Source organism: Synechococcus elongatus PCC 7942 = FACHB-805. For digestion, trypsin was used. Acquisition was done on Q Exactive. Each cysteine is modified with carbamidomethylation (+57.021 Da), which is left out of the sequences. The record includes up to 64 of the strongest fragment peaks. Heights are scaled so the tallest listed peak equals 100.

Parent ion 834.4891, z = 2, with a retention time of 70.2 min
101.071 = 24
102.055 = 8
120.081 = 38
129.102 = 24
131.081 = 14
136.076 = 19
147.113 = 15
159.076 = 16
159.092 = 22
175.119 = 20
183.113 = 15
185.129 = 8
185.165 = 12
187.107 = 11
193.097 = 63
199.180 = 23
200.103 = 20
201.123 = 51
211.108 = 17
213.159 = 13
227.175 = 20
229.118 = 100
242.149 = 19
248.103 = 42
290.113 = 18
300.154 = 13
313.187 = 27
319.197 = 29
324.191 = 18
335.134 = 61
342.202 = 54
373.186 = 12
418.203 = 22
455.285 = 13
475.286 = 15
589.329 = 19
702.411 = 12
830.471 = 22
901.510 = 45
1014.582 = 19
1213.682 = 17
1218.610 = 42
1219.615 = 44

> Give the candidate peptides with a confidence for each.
{"EVLIAQIAGAINGVATK": "99%"}

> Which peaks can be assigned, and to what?
101.07: Q immonium | 102.06: a1 | 129.10: y1-H2O | 147.11: y1 | 185.13: int IA | 185.17: int VL-CO | 199.18: int LI-CO | 200.10: int AQ | 201.12: a2 | 211.11: b2-H2O | 213.16: int VL | 227.18: int LI | 229.12: b2 | 242.15: int QI | 313.19: int IAQ | 319.20: y3 | 324.19: b3-H2O | 342.20: b3 | 455.29: b4 | 475.29: y5 | 589.33: y6 | 702.41: y7 | 830.47: y9 | 901.51: y10 | 1213.68: y13